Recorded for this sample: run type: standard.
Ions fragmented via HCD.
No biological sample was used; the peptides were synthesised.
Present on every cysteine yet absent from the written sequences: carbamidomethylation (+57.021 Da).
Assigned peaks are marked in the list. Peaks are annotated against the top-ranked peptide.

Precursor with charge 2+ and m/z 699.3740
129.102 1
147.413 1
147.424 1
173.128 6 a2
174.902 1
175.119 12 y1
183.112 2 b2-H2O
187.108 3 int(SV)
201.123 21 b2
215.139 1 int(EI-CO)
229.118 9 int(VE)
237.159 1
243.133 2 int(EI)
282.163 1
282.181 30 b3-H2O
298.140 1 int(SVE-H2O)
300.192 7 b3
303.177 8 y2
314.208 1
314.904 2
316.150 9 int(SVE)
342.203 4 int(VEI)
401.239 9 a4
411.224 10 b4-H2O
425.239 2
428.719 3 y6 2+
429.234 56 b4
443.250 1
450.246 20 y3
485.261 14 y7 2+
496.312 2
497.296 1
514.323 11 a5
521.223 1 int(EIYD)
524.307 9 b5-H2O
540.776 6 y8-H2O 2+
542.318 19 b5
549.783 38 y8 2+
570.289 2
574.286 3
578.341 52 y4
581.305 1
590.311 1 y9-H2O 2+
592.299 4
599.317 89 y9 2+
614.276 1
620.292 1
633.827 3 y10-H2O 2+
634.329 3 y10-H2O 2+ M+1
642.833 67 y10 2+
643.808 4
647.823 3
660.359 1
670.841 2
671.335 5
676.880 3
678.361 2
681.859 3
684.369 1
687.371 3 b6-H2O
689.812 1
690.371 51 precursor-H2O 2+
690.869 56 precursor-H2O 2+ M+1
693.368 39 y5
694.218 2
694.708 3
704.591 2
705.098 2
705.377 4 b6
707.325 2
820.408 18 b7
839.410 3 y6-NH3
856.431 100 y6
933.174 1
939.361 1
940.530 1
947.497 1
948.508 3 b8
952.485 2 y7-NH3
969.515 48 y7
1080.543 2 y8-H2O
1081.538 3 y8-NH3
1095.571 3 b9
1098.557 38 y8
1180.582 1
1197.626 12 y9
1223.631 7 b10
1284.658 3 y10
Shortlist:
1. LSVEIYDKFQR (0.99)
Modified residues: none | Elemental formula: C64H100N16O19 | Theoretical neutral mass: 1396.7351 Da | Backbone bonds with an ion: 10 of 10 | Order not shown by the fragments: none